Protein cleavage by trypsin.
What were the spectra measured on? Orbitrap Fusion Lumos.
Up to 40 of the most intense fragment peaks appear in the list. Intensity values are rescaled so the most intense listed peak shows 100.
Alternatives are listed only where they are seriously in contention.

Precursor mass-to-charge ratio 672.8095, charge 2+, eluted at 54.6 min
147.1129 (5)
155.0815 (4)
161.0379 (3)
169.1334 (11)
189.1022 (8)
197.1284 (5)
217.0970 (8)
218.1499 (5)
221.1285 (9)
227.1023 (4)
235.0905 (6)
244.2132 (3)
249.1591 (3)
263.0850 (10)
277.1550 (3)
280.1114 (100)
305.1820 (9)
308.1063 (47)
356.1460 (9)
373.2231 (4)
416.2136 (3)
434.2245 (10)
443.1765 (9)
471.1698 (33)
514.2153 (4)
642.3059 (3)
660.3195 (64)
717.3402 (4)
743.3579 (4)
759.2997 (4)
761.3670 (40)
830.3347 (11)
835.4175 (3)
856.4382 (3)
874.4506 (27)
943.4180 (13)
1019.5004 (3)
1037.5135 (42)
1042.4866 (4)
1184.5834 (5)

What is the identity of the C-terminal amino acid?
It is lysine (K).

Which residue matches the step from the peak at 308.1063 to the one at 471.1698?
Delta = 163.0635; match: tyrosine (Y) (residue mass 163.0633).

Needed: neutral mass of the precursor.
Using (m/z − 1.00728) × 2, the mass is 1343.604 Da.

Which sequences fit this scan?
1. C[Carbamidomethyl]FYLTPEESAK - very high, 99%

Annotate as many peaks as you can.
y1 147.1129
y2 218.1499
int. PE 227.1023
int. YL-CO 249.1591
int. YL 277.1550
a2 280.1114
y3 305.1820
b2 308.1063
int. PEE 356.1460
y4-H2O 416.2136
y4 434.2245
a3 443.1765
b3 471.1698
int. PEESA 514.2153
y6-H2O 642.3059
y6 660.3195
y7-H2O 743.3579
y7 761.3670
y8-H2O 856.4382
y8 874.4506
y9-H2O 1019.5004
y9 1037.5135
y10 1184.5834
Likely interfering peptide: FGPVLASC[Carbamidomethyl]SYDK (2+), giving y6 759.2997, y7 830.3347, y8 943.4180, y9 1042.4866